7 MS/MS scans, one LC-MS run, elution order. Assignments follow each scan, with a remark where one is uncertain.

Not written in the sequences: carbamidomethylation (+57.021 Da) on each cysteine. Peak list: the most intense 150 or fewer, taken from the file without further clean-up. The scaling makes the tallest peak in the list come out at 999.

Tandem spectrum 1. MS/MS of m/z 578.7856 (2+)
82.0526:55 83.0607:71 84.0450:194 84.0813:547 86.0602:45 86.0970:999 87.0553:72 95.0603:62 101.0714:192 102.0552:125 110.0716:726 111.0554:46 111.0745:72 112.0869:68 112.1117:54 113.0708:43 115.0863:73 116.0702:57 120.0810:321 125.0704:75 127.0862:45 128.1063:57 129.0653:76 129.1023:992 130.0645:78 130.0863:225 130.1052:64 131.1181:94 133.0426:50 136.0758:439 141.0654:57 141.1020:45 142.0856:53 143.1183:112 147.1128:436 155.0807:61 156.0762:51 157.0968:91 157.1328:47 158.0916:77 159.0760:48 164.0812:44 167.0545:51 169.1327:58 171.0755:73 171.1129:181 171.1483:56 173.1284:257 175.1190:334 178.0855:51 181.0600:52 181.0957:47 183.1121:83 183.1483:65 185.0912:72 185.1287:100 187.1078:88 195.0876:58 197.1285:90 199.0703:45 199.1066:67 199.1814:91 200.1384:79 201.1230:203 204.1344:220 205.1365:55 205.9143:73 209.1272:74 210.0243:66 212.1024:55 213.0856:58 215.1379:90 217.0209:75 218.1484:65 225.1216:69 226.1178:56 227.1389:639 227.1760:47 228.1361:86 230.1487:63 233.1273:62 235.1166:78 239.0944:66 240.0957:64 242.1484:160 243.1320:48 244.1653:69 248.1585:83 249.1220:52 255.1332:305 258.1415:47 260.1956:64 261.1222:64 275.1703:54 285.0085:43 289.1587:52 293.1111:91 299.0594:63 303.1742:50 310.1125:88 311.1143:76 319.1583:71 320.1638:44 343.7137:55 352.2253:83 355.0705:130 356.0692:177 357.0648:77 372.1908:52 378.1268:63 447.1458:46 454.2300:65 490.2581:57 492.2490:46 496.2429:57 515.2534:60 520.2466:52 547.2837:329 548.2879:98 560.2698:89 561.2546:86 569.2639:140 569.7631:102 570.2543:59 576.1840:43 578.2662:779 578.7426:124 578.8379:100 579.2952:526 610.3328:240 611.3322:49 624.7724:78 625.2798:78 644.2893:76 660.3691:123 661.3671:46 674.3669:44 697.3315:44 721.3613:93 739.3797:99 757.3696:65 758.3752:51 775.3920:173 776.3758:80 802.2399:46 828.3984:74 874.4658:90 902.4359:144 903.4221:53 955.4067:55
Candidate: [Delta:H(2)C(2)]-DLYEPTHGAK (prob. 85%); something else (prob. 15%)
Mods: an acetaldehyde adduct on the N-terminus
Species: Mus musculus
Identified fragments:
| m/z | ion |
|---|---|
| 147.1128 | y1+ |
| 218.1484 | y2+ |
| 275.1703 | y3+ |
| 610.3328 | y6+ |
| 739.3797 | y7+ |
| 902.4359 | y8+ |
| 255.1332 | b2+ |
| 644.2893 | b5+ |
| 129.1023 | y1-H2O+ |
| 130.0863 | y1-NH3+ |
| 200.1384 | y2-H2O+ |
| 201.1230 | y2-NH3+ |
| 258.1415 | y3-NH3+ |
| 496.2429 | y5-NH3+ |
| 721.3613 | y7-H2O+ |
| 227.1389 | a2+ |
| 84.0450 | Imm-E-H2O |
| 84.0813 | Imm-K-NH3 |
| 86.0970 | Imm-L/I |
| 102.0552 | Imm-E |
| 110.0716 | Imm-H |
| 136.0758 | Imm-Y |
| 111.0745 | Imm-H isotope |
| 130.1052 | y1-H2O+ isotope |
| 611.3322 | y6+ isotope |

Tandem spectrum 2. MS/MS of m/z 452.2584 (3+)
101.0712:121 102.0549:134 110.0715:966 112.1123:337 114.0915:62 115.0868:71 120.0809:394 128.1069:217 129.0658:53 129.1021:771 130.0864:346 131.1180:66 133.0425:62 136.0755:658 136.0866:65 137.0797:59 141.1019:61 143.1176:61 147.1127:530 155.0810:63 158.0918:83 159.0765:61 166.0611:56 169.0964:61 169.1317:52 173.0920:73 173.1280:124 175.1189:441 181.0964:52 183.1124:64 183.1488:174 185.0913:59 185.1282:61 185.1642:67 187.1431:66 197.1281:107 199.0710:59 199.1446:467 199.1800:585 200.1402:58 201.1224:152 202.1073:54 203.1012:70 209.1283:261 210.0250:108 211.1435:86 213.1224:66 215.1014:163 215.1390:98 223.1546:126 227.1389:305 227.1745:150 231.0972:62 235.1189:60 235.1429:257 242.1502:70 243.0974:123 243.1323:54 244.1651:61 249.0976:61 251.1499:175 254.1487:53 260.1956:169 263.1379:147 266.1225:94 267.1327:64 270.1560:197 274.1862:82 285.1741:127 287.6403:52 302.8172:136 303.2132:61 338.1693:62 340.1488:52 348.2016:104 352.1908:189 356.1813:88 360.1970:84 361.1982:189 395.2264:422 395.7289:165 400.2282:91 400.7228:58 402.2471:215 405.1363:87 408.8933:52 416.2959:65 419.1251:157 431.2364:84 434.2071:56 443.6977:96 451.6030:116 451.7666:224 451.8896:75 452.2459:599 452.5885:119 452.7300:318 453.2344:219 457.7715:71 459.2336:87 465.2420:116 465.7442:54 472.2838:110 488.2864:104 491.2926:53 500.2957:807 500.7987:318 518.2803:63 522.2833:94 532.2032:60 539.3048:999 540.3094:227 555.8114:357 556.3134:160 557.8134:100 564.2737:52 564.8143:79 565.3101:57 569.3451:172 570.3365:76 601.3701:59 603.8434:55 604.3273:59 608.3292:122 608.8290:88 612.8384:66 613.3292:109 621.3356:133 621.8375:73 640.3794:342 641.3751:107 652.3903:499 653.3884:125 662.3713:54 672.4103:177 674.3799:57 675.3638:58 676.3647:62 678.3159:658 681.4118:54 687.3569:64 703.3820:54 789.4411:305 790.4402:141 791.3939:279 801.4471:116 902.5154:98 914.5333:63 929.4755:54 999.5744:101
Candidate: [Delta:H(2)C(2)]-ISEPLHIHQVR (prob. 80%); something else (prob. 20%)
Identified fragments:
| m/z | ion |
|---|---|
| 175.1189 | y1+ |
| 274.1862 | y2+ |
| 402.2471 | y3+ |
| 539.3048 | y4+ |
| 270.1560 | y4++ |
| 652.3903 | y5+ |
| 789.4411 | y6+ |
| 395.2264 | y6++ |
| 999.5744 | y8+ |
| 500.2957 | y8++ |
| 564.8143 | y9++ |
| 608.3292 | y10++ |
| 227.1389 | b2+ |
| 356.1813 | b3+ |
| 703.3820 | b6+ |
| 352.1908 | b6++ |
| 158.0918 | y1-NH3+ |
| 522.2833 | y4-NH3+ |
| 555.8114 | y9-H2O++ |
| 209.1283 | b2-H2O+ |
| 338.1693 | b3-H2O+ |
| 112.1123 | a1+ |
| 199.1446 | a2+ |
| 348.2016 | internal-PLH |
| 101.0712 | Imm-Q |
| 102.0549 | Imm-E |
| 110.0715 | Imm-H |
| 395.7289 | y6++ isotope |
| 500.7987 | y8++ isotope |
| 540.3094 | y4+ isotope |
| 556.3134 | y9-H2O++ isotope |
| 608.8290 | y10++ isotope |
| 653.3884 | y5+ isotope |
| 790.4402 | y6+ isotope |

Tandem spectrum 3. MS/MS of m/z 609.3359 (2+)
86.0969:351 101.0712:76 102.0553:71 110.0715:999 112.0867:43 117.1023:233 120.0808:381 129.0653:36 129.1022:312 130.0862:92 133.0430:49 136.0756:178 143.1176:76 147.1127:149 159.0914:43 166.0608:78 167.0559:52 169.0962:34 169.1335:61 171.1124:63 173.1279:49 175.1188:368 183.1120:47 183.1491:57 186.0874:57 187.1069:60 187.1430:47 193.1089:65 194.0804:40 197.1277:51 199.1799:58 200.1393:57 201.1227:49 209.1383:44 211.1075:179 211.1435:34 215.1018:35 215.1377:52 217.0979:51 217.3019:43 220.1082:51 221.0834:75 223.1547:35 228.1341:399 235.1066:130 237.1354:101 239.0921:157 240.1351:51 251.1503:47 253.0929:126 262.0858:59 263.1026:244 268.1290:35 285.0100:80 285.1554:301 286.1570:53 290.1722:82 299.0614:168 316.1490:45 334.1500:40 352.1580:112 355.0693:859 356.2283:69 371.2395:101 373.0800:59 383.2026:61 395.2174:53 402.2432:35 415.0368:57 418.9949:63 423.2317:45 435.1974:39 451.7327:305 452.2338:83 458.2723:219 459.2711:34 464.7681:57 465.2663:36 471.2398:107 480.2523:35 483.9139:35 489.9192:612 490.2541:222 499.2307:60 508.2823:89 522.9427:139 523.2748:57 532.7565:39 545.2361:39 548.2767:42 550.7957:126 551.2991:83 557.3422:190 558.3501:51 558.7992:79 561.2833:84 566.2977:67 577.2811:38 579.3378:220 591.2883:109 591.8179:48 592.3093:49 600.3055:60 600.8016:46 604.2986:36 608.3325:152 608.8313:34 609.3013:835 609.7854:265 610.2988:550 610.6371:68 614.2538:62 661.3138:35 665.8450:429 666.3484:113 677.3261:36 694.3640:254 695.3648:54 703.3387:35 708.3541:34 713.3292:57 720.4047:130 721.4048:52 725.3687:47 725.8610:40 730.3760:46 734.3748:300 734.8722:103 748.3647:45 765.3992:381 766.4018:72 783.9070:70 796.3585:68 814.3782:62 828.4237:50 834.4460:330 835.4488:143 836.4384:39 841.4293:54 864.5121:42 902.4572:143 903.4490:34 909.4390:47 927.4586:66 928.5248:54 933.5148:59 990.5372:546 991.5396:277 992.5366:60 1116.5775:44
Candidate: VQGVNYVSPVR (prob. 99%)
Mods: none
Elemental formula: C54H88N16O16
Species: Mus musculus
Identified fragments:
| m/z | ion |
|---|---|
| 175.1188 | y1+ |
| 371.2395 | y3+ |
| 458.2723 | y4+ |
| 557.3422 | y5+ |
| 720.4047 | y6+ |
| 834.4460 | y7+ |
| 933.5148 | y8+ |
| 990.5372 | y9+ |
| 228.1341 | b2+ |
| 285.1554 | b3+ |
| 550.7957 | y10-H2O++ |
| 211.1075 | b2-NH3+ |
| 268.1290 | b3-NH3+ |
| 480.2523 | b5-H2O+ |
| 927.4586 | b9-NH3+ |
| 200.1393 | a2+ |
| 101.0712 | Imm-Q |
| 112.0867 | Imm-R-NH3 |
| 136.0756 | Imm-Y |
| 286.1570 | b3+ isotope |
| 459.2711 | y4+ isotope |
| 551.2991 | y10-H2O++ isotope |
| 558.3501 | y5+ isotope |
| 721.4048 | y6+ isotope |
| 835.4488 | y7+ isotope |
| 991.5396 | y9+ isotope |
| 992.5366 | y9+ 2nd isotope |

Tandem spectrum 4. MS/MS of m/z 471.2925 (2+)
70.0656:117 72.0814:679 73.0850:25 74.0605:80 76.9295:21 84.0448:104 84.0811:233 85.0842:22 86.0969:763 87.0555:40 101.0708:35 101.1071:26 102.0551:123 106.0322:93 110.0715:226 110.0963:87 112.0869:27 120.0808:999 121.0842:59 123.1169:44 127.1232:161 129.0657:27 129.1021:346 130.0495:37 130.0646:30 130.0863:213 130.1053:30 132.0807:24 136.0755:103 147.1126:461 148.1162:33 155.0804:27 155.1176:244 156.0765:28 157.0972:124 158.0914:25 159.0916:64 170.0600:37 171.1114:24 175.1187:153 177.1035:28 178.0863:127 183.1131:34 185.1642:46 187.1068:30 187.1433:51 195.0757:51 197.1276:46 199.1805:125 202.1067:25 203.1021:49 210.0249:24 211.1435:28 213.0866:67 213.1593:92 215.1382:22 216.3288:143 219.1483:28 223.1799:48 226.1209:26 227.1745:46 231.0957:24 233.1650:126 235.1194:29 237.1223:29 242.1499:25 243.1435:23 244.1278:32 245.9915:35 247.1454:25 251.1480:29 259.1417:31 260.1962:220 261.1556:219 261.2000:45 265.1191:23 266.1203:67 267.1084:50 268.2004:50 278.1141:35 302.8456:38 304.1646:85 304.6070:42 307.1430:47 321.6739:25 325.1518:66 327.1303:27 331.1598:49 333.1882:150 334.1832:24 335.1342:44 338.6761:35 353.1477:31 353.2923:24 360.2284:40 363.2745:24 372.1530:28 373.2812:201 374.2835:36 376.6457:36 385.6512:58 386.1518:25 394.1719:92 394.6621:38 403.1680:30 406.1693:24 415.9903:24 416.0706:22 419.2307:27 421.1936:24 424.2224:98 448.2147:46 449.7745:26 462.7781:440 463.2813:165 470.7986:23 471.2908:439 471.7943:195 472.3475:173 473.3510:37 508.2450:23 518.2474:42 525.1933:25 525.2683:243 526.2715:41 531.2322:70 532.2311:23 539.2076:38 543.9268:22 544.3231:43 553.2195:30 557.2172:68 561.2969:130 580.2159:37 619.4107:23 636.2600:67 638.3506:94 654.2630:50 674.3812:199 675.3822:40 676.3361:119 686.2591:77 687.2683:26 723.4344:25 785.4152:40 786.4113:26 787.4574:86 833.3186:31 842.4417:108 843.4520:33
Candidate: [Delta:H(2)C(2)]-KLILDSAR (prob. 55%); something else (prob. 45%)
Identified fragments:
| m/z | ion |
|---|---|
| 175.1187 | y1+ |
| 333.1882 | y3+ |
| 448.2147 | y4+ |
| 561.2969 | y5+ |
| 674.3812 | y6+ |
| 787.4574 | y7+ |
| 155.1176 | b1+ |
| 268.2004 | b2+ |
| 158.0914 | y1-NH3+ |
| 363.2745 | b3-H2O+ |
| 127.1232 | a1+ |
| 353.2923 | a3+ |
| 462.7781 | precursor-NH3++ |
| 471.2908 | precursor++ |
| 84.0811 | Imm-K-NH3 |
| 86.0969 | Imm-L/I |
| 101.1071 | Imm-K |
| 112.0869 | Imm-R-NH3 |
| 85.0842 | Imm-K-NH3 isotope |
| 463.2813 | precursor-NH3++ isotope |
| 471.7943 | precursor++ isotope |
| 675.3822 | y6+ isotope |

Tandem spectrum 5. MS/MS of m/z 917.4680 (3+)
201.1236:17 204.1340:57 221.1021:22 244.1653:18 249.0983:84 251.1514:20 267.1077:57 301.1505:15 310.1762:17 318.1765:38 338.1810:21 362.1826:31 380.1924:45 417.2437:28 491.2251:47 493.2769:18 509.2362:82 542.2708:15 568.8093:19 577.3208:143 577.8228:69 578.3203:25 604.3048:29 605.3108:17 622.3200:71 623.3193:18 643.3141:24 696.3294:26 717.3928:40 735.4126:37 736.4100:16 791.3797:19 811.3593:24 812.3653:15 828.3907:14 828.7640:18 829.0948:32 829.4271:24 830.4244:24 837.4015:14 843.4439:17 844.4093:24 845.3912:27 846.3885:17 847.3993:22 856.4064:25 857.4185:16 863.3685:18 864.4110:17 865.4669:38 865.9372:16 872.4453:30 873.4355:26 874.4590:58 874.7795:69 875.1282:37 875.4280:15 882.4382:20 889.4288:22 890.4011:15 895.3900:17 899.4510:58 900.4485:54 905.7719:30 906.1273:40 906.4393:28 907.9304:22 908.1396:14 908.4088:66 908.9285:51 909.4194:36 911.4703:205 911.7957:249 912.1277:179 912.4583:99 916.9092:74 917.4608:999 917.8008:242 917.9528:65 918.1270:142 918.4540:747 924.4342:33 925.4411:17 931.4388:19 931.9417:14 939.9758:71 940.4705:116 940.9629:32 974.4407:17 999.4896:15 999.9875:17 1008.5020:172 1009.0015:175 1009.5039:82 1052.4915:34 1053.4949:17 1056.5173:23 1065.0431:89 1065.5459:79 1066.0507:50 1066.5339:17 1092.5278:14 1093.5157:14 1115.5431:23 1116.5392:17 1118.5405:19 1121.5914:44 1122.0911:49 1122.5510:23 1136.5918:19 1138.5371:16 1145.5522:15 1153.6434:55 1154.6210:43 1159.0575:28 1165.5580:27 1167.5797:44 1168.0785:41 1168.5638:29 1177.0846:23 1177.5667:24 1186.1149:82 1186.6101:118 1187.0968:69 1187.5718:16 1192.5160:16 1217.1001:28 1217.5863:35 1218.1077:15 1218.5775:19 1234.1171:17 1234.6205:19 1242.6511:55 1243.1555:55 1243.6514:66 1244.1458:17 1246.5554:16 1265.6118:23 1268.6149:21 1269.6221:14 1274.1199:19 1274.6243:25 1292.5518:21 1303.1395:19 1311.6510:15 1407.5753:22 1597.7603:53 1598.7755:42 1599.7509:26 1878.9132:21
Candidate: [Acetyl]-SHIEIIHGYATFADGPRPTVEVNGK (prob. 90%)
Mods: acetylation on the N-terminus
Elemental formula: C123H188N34O38
Species: Mus musculus
Identified fragments:
| m/z | ion |
|---|---|
| 204.1340 | y2+ |
| 318.1765 | y3+ |
| 417.2437 | y4+ |
| 843.4439 | y8+ |
| 1153.6434 | y11+ |
| 577.3208 | y11++ |
| 911.4703 | y17++ |
| 1878.9132 | y18+ |
| 939.9758 | y18++ |
| 1008.5020 | y19++ |
| 1065.0431 | y20++ |
| 1121.5914 | y21++ |
| 1186.1149 | y22++ |
| 1242.6511 | y23++ |
| 828.7640 | y23+++ |
| 874.4590 | y24+++ |
| 267.1077 | b2+ |
| 380.1924 | b3+ |
| 509.2362 | b4+ |
| 622.3200 | b5+ |
| 735.4126 | b6+ |
| 872.4453 | b7+ |
| 1092.5278 | b9+ |
| 1597.7603 | b14+ |
| 1167.5797 | b21++ |
| 1217.1001 | b22++ |
| 1274.1199 | b23++ |
| 301.1505 | y3-NH3+ |
| 1136.5918 | y11-NH3+ |
| 568.8093 | y11-NH3++ |
| 999.4896 | y19-H2O++ |
| 1056.5173 | y20-NH3++ |
| 1177.0846 | y22-H2O++ |
| 1234.1171 | y23-NH3++ |
| 249.0983 | b2-H2O+ |
| 362.1826 | b3-H2O+ |
| 491.2251 | b4-H2O+ |
| 604.3048 | b5-H2O+ |
| 717.3928 | b6-H2O+ |
| 1145.5522 | b10-H2O+ |
| 1159.0575 | b21-NH3++ |
| 1265.6118 | b23-NH3++ |
| 201.1236 | internal-TV |
| 251.1514 | internal-HI |
| 493.2769 | internal-HIEI |
| 577.8228 | y11++ isotope |
| 578.3203 | y11++ 2nd isotope |
| 605.3108 | b5-H2O+ isotope |
| 623.3193 | b5+ isotope |
| 736.4100 | b6+ isotope |
| 829.0948 | y23+++ isotope |
| 829.4271 | y23+++ 2nd isotope |
| 940.4705 | y18++ isotope |
| 999.9875 | y19-H2O++ isotope |
| 1009.0015 | y19++ isotope |
| 1009.5039 | y19++ 2nd isotope |
| 1065.5459 | y20++ isotope |
| 1066.0507 | y20++ 2nd isotope |
| 1122.0911 | y21++ isotope |
| 1168.0785 | b21++ isotope |
| 1186.6101 | y22++ isotope |
| 1234.6205 | y23-NH3++ isotope |
| 1243.1555 | y23++ isotope |
| 1243.6514 | y23++ 2nd isotope |
| 1244.1458 | y23++ 3rd isotope |
| 1274.6243 | b23++ isotope |
| 1598.7755 | b14+ isotope |

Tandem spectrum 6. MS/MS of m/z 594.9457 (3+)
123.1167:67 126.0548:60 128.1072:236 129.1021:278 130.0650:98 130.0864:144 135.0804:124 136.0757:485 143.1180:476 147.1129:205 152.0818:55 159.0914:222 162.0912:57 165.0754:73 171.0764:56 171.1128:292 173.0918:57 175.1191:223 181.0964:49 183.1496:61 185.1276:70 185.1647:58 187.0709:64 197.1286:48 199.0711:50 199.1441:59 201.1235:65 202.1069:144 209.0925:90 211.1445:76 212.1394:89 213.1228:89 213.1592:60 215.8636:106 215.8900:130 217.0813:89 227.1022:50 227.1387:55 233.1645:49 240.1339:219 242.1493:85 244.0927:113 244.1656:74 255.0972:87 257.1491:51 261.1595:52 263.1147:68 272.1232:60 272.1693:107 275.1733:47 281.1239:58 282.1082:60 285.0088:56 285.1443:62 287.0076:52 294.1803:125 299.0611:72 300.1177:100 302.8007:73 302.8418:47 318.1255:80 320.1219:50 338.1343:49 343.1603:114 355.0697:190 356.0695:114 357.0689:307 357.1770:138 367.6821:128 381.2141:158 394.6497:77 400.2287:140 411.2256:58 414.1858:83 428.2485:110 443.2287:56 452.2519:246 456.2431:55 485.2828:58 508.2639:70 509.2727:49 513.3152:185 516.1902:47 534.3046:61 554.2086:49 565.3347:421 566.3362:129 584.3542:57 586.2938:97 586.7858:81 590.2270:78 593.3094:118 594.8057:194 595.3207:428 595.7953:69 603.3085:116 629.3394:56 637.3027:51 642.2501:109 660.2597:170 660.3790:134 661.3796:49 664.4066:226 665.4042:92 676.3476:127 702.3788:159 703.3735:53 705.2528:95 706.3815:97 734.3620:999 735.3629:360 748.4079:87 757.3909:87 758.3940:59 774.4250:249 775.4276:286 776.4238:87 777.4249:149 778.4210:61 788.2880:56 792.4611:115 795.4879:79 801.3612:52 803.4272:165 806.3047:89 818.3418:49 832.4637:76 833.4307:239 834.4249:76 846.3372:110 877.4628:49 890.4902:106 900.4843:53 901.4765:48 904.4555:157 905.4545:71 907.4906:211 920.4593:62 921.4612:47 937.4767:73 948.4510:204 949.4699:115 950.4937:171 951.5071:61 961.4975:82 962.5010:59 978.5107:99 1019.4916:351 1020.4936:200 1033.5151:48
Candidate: [Acetyl]-HTYSEWYNFIQPR (prob. 85%); something else (prob. 15%)
Mods: acetylation on the N-terminus
Elemental formula: C84H111N21O23
Species: Mus musculus
Identified fragments:
| m/z | ion |
|---|---|
| 175.1191 | y1+ |
| 272.1693 | y2+ |
| 400.2287 | y3+ |
| 513.3152 | y4+ |
| 660.3790 | y5+ |
| 774.4250 | y6+ |
| 937.4767 | y7+ |
| 281.1239 | b2+ |
| 660.2597 | b5+ |
| 846.3372 | b6+ |
| 757.3909 | y6-NH3+ |
| 920.4593 | y7-NH3+ |
| 263.1147 | b2-H2O+ |
| 642.2501 | b5-H2O+ |
| 152.0818 | a1+ |
| 818.3418 | a6+ |
| 136.0757 | Imm-Y |
| 159.0914 | Imm-W |
| 661.3796 | y5+ isotope |
| 758.3940 | y6-NH3+ isotope |
| 921.4612 | y7-NH3+ isotope |

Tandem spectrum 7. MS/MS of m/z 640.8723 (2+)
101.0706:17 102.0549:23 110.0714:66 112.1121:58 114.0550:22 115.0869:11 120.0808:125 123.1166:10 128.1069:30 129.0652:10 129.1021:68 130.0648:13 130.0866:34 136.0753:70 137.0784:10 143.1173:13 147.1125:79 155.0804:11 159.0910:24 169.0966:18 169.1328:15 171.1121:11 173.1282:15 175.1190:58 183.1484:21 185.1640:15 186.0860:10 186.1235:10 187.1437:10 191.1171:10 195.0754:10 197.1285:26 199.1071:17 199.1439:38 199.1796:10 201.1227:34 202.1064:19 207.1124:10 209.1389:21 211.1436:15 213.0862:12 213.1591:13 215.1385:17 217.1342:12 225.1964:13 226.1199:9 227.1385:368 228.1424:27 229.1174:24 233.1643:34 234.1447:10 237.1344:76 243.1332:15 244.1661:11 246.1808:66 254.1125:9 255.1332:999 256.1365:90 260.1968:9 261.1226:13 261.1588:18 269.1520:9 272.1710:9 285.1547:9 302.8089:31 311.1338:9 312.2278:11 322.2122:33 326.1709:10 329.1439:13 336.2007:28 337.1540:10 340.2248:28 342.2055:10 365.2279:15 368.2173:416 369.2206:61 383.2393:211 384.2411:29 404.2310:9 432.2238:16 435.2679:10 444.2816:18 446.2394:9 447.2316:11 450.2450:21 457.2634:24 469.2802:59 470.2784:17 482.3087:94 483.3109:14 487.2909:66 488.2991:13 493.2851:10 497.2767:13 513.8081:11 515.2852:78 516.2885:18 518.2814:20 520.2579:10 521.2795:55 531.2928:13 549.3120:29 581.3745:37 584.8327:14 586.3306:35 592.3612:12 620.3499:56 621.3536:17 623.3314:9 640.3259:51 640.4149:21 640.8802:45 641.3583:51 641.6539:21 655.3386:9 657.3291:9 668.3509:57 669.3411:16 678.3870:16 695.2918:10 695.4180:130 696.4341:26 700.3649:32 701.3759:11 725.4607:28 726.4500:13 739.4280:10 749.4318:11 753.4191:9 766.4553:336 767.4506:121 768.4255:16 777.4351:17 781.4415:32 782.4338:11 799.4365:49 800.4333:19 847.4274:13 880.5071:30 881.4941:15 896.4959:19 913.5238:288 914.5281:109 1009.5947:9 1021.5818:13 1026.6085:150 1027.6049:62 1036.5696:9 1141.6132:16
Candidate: [Delta:H(2)C(2)]-LDLFANVVHVK (prob. 90%)
Mods: an acetaldehyde adduct on the N-terminus
Species: Mus musculus
Identified fragments:
| m/z | ion |
|---|---|
| 147.1125 | y1+ |
| 246.1808 | y2+ |
| 383.2393 | y3+ |
| 482.3087 | y4+ |
| 581.3745 | y5+ |
| 695.4180 | y6+ |
| 766.4553 | y7+ |
| 913.5238 | y8+ |
| 457.2634 | y8++ |
| 1026.6085 | y9+ |
| 513.8081 | y9++ |
| 255.1332 | b2+ |
| 368.2173 | b3+ |
| 515.2852 | b4+ |
| 700.3649 | b6+ |
| 799.4365 | b7+ |
| 518.2814 | b9++ |
| 129.1021 | y1-H2O+ |
| 130.0866 | y1-NH3+ |
| 365.2279 | y3-H2O+ |
| 678.3870 | y6-NH3+ |
| 749.4318 | y7-NH3+ |
| 896.4959 | y8-NH3+ |
| 497.2767 | b4-H2O+ |
| 112.1121 | a1+ |
| 227.1385 | a2+ |
| 340.2248 | a3+ |
| 487.2909 | a4+ |
| 186.0860 | internal-AN |
| 199.1439 | internal-VV |
| 201.1227 | internal-DL-CO |
| 209.1389 | internal-VH-CO |
| 229.1174 | internal-DL |
| 233.1643 | internal-LF-CO |
| 237.1344 | internal-VH |
| 261.1588 | internal-LF |
| 285.1547 | internal-ANV |
| 336.2007 | internal-VVH |
| 432.2238 | internal-FANV |
| 435.2679 | internal-VVHV |
| 446.2394 | internal-LFAN |
| 450.2450 | internal-NVVH |
| 110.0714 | Imm-H |
| 120.0808 | Imm-F |
| 228.1424 | a2+ isotope |
| 256.1365 | b2+ isotope |
| 369.2206 | b3+ isotope |
| 384.2411 | y3+ isotope |
| 483.3109 | y4+ isotope |
| 516.2885 | b4+ isotope |
| 800.4333 | b7+ isotope |
| 914.5281 | y8+ isotope |
| 1027.6049 | y9+ isotope |

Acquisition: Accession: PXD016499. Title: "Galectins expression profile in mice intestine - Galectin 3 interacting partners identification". The biological material was derived from Mus musculus. Experimental condition: strain: C57BL/6; material: jejunum enterocytes. Proteins were digested with trypsin. Fragmented using HCD.